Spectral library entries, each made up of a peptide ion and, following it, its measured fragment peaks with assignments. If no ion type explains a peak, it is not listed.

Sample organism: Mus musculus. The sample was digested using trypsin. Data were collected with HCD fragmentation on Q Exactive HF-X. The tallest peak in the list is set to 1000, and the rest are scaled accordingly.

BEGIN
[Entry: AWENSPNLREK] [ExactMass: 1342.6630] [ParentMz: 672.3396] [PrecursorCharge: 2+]
Mass	int	ion
129.102	1000	y1-H2O
130.086	646	y1-NH3
147.113	149	y1
230.129	545	a2
258.123	777	b2
543.780	230	y9²⁺
636.812	201	y10²⁺
756.433	556	y6
843.475	299	y7
1069.524	170	y9-NH3
1086.553	465	y9
END
Estimated probability: 0.99

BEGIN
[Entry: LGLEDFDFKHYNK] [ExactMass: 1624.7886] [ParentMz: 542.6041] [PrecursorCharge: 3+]
Mass	int	ion
120.081	659	F immonium
129.102	902	y1-H2O
130.086	203	y1-NH3
136.075	266	Y immonium
143.118	1000	a2
147.113	388	y1
171.113	750	b2
215.138	504	internal LE-CO
243.135	188	internal LE
245.076	188	internal ED
261.155	362	y2
301.129	168	internal HY
424.218	339	y3
549.770	176	y8²⁺
561.279	455	y4
607.282	236	y9²⁺
662.799	187	y10-H2O²⁺
663.304	247	y10-NH3²⁺
689.368	224	y5
728.342	204	y11²⁺
756.861	604	y12²⁺
836.443	191	y6
951.458	265	y7
1098.527	174	y8
1213.541	173	y9
1342.582	159	y10
END
Estimated probability: 0.99

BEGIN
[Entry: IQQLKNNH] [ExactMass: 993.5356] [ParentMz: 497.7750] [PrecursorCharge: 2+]
Mass	int	ion
84.081	209	K-NH3 immonium
86.097	1000	L/I immonium
110.072	336	H immonium
156.077	487	y1
214.156	141	a2
225.124	217	b2-NH3
242.150	652	b2
270.119	116	y2
368.692	122	y6-NH3²⁺
370.209	133	b3
384.163	177	y3
432.722	528	y7-NH3²⁺
441.236	286	y7²⁺
512.257	178	y4
625.339	113	y5
736.374	244	y6-NH3
753.402	179	y6
END
Estimated probability: 0.99

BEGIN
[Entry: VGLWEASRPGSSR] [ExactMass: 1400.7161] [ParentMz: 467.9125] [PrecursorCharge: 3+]
Mass	int	ion
102.056	190	E immonium
129.102	943	a2
157.097	107	b2
159.092	309	W immonium
175.119	155	y1
409.217	168	y8²⁺
473.739	525	y9²⁺
503.255	108	y5
566.777	1000	y10²⁺
623.319	158	y11²⁺
651.831	825	y12²⁺
END
Estimated probability: 0.99

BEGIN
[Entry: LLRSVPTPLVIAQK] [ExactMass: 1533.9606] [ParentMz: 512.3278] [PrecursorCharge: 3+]
Mass	int	ion
129.102	1000	y1-H2O
130.086	270	y1-NH3
147.113	328	y1
183.149	257	internal PL-CO
211.144	253	internal PL
275.172	118	y2
310.212	154	internal PLV
333.718	164	b6²⁺
346.208	219	y3
384.752	254	y7²⁺
459.291	248	y4
541.381	139	a5
558.358	441	y5
569.377	576	b5
671.442	159	y6
739.476	116	a7
749.463	181	b7-H2O
767.482	314	b7
768.492	438	y7
END
Estimated probability: 0.99